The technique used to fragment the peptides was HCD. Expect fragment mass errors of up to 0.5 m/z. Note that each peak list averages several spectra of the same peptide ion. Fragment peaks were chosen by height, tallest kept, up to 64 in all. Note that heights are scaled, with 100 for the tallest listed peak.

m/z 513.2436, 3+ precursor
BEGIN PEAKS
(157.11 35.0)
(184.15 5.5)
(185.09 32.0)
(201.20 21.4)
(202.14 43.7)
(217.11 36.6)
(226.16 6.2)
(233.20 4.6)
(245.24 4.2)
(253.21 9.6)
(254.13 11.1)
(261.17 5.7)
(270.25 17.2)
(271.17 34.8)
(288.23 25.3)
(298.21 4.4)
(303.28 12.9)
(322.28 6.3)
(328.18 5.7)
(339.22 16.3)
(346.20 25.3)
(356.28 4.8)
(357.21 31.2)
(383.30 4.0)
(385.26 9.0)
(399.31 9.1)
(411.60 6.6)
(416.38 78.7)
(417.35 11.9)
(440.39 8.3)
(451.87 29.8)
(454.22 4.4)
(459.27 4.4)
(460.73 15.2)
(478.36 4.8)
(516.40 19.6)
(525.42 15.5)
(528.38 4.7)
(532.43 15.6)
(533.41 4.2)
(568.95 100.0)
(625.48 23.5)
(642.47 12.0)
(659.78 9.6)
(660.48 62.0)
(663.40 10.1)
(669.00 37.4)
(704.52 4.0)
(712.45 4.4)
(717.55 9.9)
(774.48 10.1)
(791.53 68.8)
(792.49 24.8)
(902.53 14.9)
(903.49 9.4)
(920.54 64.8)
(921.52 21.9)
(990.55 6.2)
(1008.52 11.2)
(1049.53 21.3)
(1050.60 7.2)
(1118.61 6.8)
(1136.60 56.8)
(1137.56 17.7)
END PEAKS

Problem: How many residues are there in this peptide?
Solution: Number of residues: 13.

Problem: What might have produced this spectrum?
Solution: SNSLSEEMEDLRK
Confidence: secure

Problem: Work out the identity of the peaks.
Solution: {"y9^2+": 568.95, "y3": 416.38, "y6": 791.53, "y7": 920.54, "y5": 660.48, "y9": 1136.60, "b2": 202.14, "y11^2+": 669.00, "b3-H2O": 271.17, "b2-NH3": 185.09, "y7-H2O^2+": 451.87, "y6 isotope": 792.49, "y10^2+": 625.48, "y7 isotope": 921.52, "y8": 1049.53, "y8-H2O^2+": 516.40, "y9 isotope": 1137.56, "y8^2+": 525.42, "y7^2+": 460.73, "y7-H2O": 902.53, "y2": 303.28, "y5-H2O": 642.47, "y3 isotope": 417.35, "y6-NH3": 774.48, "y7-H2O isotope": 903.49, "y3-NH3": 399.31, "b4-NH3": 385.26, "y8 isotope": 1050.60, "y9-H2O": 1118.61, "a3": 261.17, "b2-H2O": 184.15}

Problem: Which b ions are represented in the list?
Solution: b2.

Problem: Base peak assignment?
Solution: m/z 568.95 represents y9^2+, namely the last 9 residues (SEEMEDLRK), charge 2+.

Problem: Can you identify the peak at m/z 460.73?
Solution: The peak at m/z 460.73 is y7^2+: the last 7 residues (EMEDLRK), charge 2+.